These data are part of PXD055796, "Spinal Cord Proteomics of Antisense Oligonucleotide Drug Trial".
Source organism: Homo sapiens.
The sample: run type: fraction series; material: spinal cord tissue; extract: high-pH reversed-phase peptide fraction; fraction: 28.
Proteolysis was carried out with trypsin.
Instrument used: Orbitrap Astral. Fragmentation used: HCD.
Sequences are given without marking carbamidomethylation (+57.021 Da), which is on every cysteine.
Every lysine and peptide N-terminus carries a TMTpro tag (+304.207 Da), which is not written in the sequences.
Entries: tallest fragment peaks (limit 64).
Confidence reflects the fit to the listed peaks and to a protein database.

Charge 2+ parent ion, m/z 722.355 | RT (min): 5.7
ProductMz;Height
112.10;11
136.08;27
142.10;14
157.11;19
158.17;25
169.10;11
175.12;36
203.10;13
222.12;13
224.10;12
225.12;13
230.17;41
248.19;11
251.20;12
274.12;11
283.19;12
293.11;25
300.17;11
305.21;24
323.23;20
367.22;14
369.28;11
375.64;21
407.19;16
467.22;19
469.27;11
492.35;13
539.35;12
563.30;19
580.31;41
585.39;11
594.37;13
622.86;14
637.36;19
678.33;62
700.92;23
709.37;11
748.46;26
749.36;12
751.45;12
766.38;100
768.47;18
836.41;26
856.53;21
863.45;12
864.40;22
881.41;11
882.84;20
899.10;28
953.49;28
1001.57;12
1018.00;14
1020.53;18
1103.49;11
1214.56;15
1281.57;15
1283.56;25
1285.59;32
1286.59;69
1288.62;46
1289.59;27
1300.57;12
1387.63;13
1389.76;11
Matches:
* EEDWLYER: 98%
PTMs: only the fixed ones; Bond coverage: 5 of 7; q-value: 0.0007; Neutral mass: 1442.695 Da; Residues the ladder does not order: E1-E2, Y6-E7
Annotated peaks:
- 136.08: immonium Y
- 157.11: y1-H2O
- 175.12: y1
- 305.21: intact tag
- 467.22: y3
- 563.30: b2
- 580.31: y4
- 678.33: b3
- 749.36: y5-NH3
- 766.38: y5
- 864.40: b4
- 881.41: y6